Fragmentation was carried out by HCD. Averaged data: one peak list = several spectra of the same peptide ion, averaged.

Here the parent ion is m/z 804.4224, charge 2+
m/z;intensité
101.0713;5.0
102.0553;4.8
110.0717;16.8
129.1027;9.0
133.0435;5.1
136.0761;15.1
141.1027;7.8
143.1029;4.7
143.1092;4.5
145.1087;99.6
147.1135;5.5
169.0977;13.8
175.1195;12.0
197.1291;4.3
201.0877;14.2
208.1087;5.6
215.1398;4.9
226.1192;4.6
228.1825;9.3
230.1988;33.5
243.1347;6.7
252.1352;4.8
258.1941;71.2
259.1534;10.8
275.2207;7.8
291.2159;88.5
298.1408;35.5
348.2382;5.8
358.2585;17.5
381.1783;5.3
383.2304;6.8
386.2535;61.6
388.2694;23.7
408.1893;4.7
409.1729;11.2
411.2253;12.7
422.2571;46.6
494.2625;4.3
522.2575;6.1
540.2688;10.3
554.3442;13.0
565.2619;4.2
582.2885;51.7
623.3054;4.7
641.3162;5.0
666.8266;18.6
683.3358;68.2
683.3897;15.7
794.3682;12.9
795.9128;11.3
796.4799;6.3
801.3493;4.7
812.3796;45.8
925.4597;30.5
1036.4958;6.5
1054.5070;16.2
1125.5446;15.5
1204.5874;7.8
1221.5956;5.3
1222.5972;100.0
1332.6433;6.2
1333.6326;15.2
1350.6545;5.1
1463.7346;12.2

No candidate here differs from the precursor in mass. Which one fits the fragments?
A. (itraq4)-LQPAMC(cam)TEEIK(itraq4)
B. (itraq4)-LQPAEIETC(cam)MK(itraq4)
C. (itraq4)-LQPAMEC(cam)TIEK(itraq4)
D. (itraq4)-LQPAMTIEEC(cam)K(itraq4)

Which one? B, (itraq4)-LQPAEIETC(cam)MK(itraq4).

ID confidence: 0.99
Annotation:
101.0713: Q immonium
102.0553: E immonium
133.0435: C(cam) immonium
141.1027: internal PA-CO
145.1087: tag ion
169.0977: internal PA
201.0877: internal AE
215.1398: internal EI-CO
226.1192: internal QP
230.1988: a1
243.1347: internal EI
258.1941: b1
291.2159: y1
298.1408: internal PAE
358.2585: a2
386.2535: b2
411.2253: internal PAEI
422.2571: y2
540.2688: internal PAEIE
554.3442: b4
565.2619: y3-NH3
582.2885: y3
641.3162: internal PAEIET
666.8266: y10-H2O(2+)
683.3358: y4
683.3897: b5
794.3682: y5-H2O
795.9128: prec-NH3(2+)
812.3796: y5
925.4597: y6
1036.4958: y7-H2O
1054.5070: y7
1125.5446: y8
1204.5874: y9-H2O
1222.5972: y9
1332.6433: y10-H2O
1333.6326: y10-NH3
1350.6545: y10